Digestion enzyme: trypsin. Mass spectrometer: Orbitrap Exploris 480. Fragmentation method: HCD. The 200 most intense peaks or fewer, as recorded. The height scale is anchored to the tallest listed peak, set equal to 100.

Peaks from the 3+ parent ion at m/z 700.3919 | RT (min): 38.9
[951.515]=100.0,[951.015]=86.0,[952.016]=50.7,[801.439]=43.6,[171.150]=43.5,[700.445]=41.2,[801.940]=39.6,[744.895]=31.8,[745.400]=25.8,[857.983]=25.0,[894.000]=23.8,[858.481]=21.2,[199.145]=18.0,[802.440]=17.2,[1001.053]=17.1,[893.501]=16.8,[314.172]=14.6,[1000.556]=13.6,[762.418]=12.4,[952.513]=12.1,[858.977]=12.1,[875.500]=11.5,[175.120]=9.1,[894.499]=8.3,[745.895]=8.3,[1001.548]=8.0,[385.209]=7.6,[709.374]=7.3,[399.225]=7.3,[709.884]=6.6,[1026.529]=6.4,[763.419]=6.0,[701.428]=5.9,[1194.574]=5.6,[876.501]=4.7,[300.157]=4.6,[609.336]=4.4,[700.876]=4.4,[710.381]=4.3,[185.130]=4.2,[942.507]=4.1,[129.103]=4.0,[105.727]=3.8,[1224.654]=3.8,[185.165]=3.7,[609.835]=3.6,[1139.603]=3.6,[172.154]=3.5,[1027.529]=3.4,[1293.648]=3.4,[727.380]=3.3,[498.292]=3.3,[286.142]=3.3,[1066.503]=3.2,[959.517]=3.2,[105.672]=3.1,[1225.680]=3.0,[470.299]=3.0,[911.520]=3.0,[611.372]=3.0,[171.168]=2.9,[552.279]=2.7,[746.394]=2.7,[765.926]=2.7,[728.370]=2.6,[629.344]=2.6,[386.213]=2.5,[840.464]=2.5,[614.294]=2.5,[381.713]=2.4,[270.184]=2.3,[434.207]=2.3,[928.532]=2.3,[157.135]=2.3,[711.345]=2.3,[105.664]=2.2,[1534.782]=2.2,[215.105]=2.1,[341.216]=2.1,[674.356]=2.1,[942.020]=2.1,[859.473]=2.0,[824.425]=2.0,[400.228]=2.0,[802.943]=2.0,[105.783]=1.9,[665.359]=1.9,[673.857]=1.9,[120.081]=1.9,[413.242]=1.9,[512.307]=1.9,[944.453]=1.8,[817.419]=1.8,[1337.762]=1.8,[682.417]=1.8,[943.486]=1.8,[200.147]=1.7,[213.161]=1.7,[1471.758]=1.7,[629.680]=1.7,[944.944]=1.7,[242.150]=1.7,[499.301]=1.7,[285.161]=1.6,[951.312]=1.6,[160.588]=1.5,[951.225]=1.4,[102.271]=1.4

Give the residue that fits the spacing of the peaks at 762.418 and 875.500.
It works out to 113.082, which fits leucine or isoleucine (L/I) (residue mass 113.084).

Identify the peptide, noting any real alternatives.
VVDALIAAERADIPLTFER [99%]

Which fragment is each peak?
imm. F 120.081, a2 171.150, a2 iso1 172.154, y1 175.120, b2 199.145, b2 iso1 200.147, internal VD 215.105, internal VDA 286.142, internal DAL 300.157, b3 314.172, y6²⁺ 381.713, b4 385.209, b4 iso1 386.213, internal VDAL 399.225, internal VDAL iso1 400.228, internal DALI 413.242, y3-NH3 434.207, a5 470.299, b5 498.292, y4 552.279, y10²⁺ 609.336, y10²⁺ iso1 609.835, b6 611.372, y5 665.359, y11²⁺ 673.857, y11²⁺ iso1 674.356, b7 682.417, y12²⁺ 709.374, y13²⁺ 744.895, y13²⁺ iso1 745.400, y6 762.418, y6 iso1 763.419, b15-NH3²⁺ 765.926, y14²⁺ 801.439, y14²⁺ iso1 801.940, y14²⁺ iso2 802.440, y14²⁺ iso3 802.943, y15²⁺ 857.983, y15²⁺ iso1 858.481, y15²⁺ iso2 858.977, y15²⁺ iso3 859.473, y7 875.500, y7 iso1 876.501, y16²⁺ 893.501, y16²⁺ iso1 894.000, y16²⁺ iso2 894.499, y17-H2O²⁺ 942.020, y17-NH3²⁺ 942.507, y17²⁺ 951.015, y17²⁺ iso1 951.515, y17²⁺ iso2 952.016, y17²⁺ iso3 952.513, y18²⁺ 1000.556, y18²⁺ iso1 1001.053, y18²⁺ iso2 1001.548, b12 1224.654, b13 1337.762, y13-NH3 1471.758
Likely interfering peptide: LAGGVAVIQVGAATETEMKEK, charge 3, m/z 701.38; its peaks: b2 185.130, b3 242.150, y11 1194.574, y12 1293.648, y14 1534.782